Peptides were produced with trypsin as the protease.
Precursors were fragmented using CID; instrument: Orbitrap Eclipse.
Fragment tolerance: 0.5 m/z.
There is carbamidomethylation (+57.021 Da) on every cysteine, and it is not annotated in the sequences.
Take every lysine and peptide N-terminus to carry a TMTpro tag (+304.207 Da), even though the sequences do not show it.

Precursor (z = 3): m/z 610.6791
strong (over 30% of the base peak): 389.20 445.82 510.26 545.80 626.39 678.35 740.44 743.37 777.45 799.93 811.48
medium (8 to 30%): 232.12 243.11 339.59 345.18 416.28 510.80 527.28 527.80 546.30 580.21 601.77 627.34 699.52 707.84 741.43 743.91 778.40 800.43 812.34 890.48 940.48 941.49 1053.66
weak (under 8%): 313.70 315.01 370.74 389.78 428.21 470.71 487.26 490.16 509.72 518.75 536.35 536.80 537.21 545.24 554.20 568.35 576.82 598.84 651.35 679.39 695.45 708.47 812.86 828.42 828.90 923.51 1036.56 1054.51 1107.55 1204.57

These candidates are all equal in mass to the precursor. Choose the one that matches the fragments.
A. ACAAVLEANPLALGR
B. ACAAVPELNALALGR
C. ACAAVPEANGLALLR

A, ACAAVLEANPLALGR. Matched b and y ions by option: 18 for A, 9 for B and 6 for C.

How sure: secure
Matched peaks: 232.12 -> y2 | 313.70 -> y6++ | 345.18 -> y3 | 370.74 -> y7++ | 389.20 -> b5++ | 416.28 -> y4 | 445.82 -> b6++ | 470.71 -> y9++ | 510.26 -> b7++ | 527.28 -> y10++ | 536.35 -> b2 | 536.80 -> b8-H2O++ | 545.80 -> b8++ | 576.82 -> y11++ | 626.39 -> y6 | 627.34 -> y6 isotope | 651.35 -> b10++ | 678.35 -> b4 | 679.39 -> b4 isotope | 707.84 -> b11++ | 740.44 -> y7 | 741.43 -> y7 isotope | 743.37 -> b12++ | 777.45 -> b5 | 778.40 -> b5 isotope | 799.93 -> b13++ | 811.48 -> y8 | 812.34 -> y8 isotope | 828.42 -> b14++ | 890.48 -> b6 | 923.51 -> y9-NH3 | 940.48 -> y9 | 941.49 -> y9 isotope | 1036.56 -> y10-NH3 | 1053.66 -> y10 | 1054.51 -> y10 isotope | 1204.57 -> b9